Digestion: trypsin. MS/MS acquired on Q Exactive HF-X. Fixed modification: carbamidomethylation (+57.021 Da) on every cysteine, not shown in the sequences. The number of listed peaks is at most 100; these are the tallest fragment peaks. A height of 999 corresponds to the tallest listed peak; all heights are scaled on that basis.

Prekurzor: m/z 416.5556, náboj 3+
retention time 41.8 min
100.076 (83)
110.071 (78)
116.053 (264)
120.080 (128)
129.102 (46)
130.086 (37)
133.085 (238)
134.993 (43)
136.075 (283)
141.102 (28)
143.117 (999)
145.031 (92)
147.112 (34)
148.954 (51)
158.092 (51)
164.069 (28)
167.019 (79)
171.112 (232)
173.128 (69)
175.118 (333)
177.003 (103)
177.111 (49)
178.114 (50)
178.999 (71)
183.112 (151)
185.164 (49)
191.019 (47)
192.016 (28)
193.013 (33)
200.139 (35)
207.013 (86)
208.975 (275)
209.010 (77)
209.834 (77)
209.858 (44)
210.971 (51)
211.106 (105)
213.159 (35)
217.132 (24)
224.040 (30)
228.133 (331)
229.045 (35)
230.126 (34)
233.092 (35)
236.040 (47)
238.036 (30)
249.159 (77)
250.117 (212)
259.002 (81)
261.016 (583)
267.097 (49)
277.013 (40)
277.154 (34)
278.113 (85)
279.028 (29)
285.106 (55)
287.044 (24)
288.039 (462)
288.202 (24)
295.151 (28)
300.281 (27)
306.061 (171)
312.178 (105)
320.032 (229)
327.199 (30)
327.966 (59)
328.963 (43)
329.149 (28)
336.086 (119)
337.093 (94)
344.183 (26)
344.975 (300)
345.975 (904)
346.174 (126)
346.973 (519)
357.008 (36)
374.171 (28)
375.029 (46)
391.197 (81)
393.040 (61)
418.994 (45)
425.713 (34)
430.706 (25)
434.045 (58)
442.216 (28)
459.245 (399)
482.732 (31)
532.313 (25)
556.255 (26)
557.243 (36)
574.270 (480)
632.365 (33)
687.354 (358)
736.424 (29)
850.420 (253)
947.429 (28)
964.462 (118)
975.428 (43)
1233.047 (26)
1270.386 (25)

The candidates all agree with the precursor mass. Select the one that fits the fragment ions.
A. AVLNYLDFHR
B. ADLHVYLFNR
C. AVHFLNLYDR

Answer: A
How many b and y ions match? 12 for A, 1 for B and 2 for C.

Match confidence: 99%
Annotated peaks: 110.071 [imm H], 120.080 [imm F], 136.075 [imm Y], 143.117 [a2], 158.092 [y1-NH3], 171.112 [b2], 175.118 [y1], 230.126 [y3++], 295.151 [y2-NH3], 312.178 [y2], 327.199 [int(VLN)], 344.183 [y5++], 391.197 [int(LNY)], 425.713 [y6++], 442.216 [y3-NH3], 459.245 [y3], 482.732 [y7++], 556.255 [y4-H2O], 557.243 [y4-NH3], 574.270 [y4], 687.354 [y5], 850.420 [y6], 947.429 [y7-NH3], 964.462 [y7]